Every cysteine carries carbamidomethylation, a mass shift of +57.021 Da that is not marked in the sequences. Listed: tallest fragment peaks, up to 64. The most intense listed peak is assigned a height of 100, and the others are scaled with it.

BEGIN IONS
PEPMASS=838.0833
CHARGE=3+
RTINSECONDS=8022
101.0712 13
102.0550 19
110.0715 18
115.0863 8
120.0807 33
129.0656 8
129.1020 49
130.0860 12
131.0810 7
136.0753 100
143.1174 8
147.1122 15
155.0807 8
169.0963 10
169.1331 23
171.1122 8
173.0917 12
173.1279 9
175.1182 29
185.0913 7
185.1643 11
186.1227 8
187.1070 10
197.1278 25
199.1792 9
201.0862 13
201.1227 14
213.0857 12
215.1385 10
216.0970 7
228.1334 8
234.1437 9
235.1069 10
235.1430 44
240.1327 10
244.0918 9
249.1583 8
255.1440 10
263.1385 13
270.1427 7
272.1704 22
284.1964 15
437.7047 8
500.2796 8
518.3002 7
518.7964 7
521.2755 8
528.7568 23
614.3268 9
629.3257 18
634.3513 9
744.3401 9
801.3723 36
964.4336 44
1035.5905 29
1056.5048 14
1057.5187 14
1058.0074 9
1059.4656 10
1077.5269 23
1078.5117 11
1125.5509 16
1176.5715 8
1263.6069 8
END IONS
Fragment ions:
- 102.0550: imm. E
- 136.0753: imm. Y
- 175.1182: y1
- 186.1227: y3++
- 235.1430: a2
- 255.1440: y2-NH3
- 263.1385: b2
- 272.1704: y2
- 500.2796: y4
- 629.3257: y5
- 744.3401: y6
- 801.3723: y7
- 964.4336: y8
- 1077.5269: y9
- 1125.5509: y20++
- 1176.5715: y10
- 1263.6069: y11
Top candidate: YVPSREGPYSISVLYGDEEVPR [0.99]
PTMs: none
Molecular formula: C113H170N28O37
Calculated mass: 2511.2282 Da
Precursor mass error: -0.0 ppm
Intensity explained: 41%
Protein's organism: Homo sapiens
Order not fixed by the main ion series: Y1-V2, P3-I11

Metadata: This one is from Homo sapiens. Sample details: material: peripheral blood mononuclear cells; treatment: inflammatory stimulation; extract: nuclear proteins; method: Q Exactive LC-MS/MS. Fragmentation was done with HCD.